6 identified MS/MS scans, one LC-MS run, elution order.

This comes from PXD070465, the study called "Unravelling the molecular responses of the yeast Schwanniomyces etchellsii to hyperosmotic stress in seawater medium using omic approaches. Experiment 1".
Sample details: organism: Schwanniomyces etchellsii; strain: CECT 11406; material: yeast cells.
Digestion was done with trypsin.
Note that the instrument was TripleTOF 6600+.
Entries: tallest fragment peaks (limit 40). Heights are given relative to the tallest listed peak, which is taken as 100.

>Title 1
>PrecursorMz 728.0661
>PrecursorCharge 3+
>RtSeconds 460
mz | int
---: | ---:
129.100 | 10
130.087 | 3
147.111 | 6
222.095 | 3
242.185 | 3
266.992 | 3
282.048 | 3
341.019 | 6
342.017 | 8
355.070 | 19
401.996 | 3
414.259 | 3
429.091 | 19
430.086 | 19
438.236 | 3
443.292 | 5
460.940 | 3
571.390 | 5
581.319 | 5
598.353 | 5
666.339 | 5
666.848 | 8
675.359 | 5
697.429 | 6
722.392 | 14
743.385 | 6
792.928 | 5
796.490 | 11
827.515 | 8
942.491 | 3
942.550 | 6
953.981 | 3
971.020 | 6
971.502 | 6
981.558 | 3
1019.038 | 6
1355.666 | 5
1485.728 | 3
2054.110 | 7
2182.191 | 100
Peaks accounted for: precursor 2182.191 | precursor-NH3^3+ 722.392 | b7 796.490 | y1-H2O 129.100 | y8 827.515 | y19 2054.110 | b6 697.429 | y9 942.550 | y1 147.111 | y14^2+ 743.385 | y18^2+ 971.020 | y19-NH3^2+ 1019.038 | y4 443.292 | y5 571.390 | b5-NH3 581.319 | b5 598.353 | y15^2+ 792.928 | b12 1355.666 | y1-NH3 130.087 | b2 242.185 | y8^2+ 414.259
Sequence: KIENLVVSDNQDGAQKPAKK (confidence 99%)
Modified residues: none | Calculated monoisotopic mass: 2181.1753 Da | Precursor mass error: +0.5 ppm | Stretches of unproven order: E3-L5, S8-Q11, G13-Q15, P17-K19

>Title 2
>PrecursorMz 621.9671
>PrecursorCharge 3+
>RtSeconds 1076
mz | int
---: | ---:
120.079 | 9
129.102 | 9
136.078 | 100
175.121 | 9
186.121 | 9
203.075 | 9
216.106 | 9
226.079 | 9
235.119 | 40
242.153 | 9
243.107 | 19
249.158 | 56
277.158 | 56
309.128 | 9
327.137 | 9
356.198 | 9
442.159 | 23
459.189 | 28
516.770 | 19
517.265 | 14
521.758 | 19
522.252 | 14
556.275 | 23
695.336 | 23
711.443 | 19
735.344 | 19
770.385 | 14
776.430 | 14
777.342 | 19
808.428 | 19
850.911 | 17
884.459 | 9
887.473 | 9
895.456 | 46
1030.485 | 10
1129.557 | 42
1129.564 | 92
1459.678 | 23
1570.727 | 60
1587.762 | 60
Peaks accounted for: imm. Y 136.078 | y9 1129.564 | y13 1587.762 | y13-NH3 1570.727 | b2 277.158 | a2 249.158 | y7 895.456 | int. PH 235.119 | int. QNTD 459.189 | y12 1459.678 | y9-H2O^2+ 556.275 | y5 695.336 | y6 808.428 | y8^2+ 516.770 | b6 735.344 | y14^2+ 850.911 | y1 175.121 | int. LQ 242.153 | int. LQN 356.198
Sequence: YLQNTDPHSLEYIDR (confidence 99%)
Modified residues: none | Calculated monoisotopic mass: 1862.8799 Da | Precursor mass error: -0.2 ppm | Stretches of unproven order: N4-D6, E11-D14

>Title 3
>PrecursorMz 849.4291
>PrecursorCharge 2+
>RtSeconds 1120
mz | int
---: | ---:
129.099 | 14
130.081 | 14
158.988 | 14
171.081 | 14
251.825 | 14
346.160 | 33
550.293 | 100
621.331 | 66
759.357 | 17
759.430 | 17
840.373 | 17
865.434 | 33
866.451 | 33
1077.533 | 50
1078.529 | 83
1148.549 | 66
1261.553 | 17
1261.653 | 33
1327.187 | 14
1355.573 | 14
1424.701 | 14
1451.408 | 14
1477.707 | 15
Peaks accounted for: b5 550.293 | b6 621.331 | y10 1148.549 | y7 865.434
Sequence: VAEHLAPDADELVYR (confidence 90%)
Modified residues: none | Calculated monoisotopic mass: 1696.8420 Da | Precursor mass error: +0.9 ppm | Stretches of unproven order: V1-L5, P7-D8, A9-R15

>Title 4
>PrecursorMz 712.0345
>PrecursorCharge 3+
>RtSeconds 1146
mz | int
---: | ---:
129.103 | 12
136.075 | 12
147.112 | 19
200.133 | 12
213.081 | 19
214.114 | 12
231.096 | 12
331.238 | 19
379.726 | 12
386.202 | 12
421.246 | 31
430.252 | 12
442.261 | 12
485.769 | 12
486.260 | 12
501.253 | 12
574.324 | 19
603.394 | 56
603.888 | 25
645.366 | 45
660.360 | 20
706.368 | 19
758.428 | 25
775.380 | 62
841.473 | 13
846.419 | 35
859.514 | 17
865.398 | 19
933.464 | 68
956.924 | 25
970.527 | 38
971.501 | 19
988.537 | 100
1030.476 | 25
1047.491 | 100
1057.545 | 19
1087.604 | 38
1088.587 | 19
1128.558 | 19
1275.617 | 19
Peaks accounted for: b10 988.537 | y10 1047.491 | y9 933.464 | y7 775.380 | b7 645.366 | b10-H2O 970.527 | b11 1087.604 | y8 846.419 | b9-H2O^2+ 421.246 | y10-NH3 1030.476 | b8 758.428 | y6 660.360 | y1 147.112 | y3 331.238 | b6 574.324 | precursor-NH3^3+ 706.368 | b10-NH3 971.501 | y11-H2O 1128.558 | y12 1275.617 | b9-H2O 841.473 | y1-H2O 129.103 | b8^2+ 379.726 | b4-H2O 386.202 | b9^2+ 430.252 | y4-H2O 442.261 | b10-H2O^2+ 485.769 | b5-NH3 486.260
Sequence: KTSSVAALTEVNSADEAELAK (confidence 99%)
Modified residues: none | Calculated monoisotopic mass: 2133.0801 Da | Precursor mass error: +0.7 ppm | Stretches of unproven order: K1-A6, E16-E18, L19-A20

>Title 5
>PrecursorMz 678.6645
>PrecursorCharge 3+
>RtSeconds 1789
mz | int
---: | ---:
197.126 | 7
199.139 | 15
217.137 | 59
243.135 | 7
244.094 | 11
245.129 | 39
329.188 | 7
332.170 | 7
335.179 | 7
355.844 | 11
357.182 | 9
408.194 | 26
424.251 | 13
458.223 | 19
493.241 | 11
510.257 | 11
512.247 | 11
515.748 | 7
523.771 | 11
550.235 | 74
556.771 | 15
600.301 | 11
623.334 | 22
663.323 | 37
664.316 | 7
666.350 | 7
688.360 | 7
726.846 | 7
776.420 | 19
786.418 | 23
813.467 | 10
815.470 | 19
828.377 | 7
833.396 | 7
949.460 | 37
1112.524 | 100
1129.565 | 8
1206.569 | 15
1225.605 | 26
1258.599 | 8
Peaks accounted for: y5 550.235 | y6 663.323 | b5 458.223 | y7 776.420 | y11 1206.569 | b3 244.094 | b7 600.301 | b4 357.182 | b13 1258.599 | y6^2+ 332.170
Sequence: DAGLTAADIDSVELIGGC[Carbamidomethyl]TR (confidence 90%)
Modified residues: carbamidomethylation on C18 | Calculated monoisotopic mass: 2032.9735 Da | Precursor mass error: -0.9 ppm | Stretches of unproven order: D1-G3, D8-I9, D10-E13, G16-R20

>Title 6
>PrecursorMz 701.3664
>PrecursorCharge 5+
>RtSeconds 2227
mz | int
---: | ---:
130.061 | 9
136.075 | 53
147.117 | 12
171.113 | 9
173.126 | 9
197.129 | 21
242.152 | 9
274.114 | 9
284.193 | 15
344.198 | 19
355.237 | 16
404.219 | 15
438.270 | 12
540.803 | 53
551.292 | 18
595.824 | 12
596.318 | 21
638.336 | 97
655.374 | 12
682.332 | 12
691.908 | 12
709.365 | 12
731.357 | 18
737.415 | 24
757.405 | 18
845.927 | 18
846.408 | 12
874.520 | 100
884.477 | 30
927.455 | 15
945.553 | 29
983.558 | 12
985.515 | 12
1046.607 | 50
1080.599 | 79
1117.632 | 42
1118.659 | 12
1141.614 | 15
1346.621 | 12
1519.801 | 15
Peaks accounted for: y6 638.336 | y10 1080.599 | imm. Y 136.075 | y10^2+ 540.803 | y8 884.477 | y7 737.415 | int. PV 197.129 | y11-NH3^2+ 596.318 | int. PVF 344.198 | b15^2+ 845.927 | y4 404.219 | b16^2+ 927.455 | y14-NH3 1519.801 | y11-H2O^2+ 595.824 | b12^2+ 682.332 | y9 983.558 | b12-NH3 1346.621 | int. IQ 242.152 | b2 274.114
Sequence: WSFEGVEVKDVSLVDYIQISQPVFVPHTAGR (confidence 90%)
Modified residues: none | Calculated monoisotopic mass: 3501.7933 Da | Precursor mass error: +0.7 ppm | Stretches of unproven order: W1-S2, F3-S12, L13-D15, I17-Q21, P26-H27, T28-R31
Likely also present: LGLATAPILFAWK (2+, m/z 700.92): b2 171.113 | b4 355.237 | y7 874.520 | y8 945.553 | y9 1046.607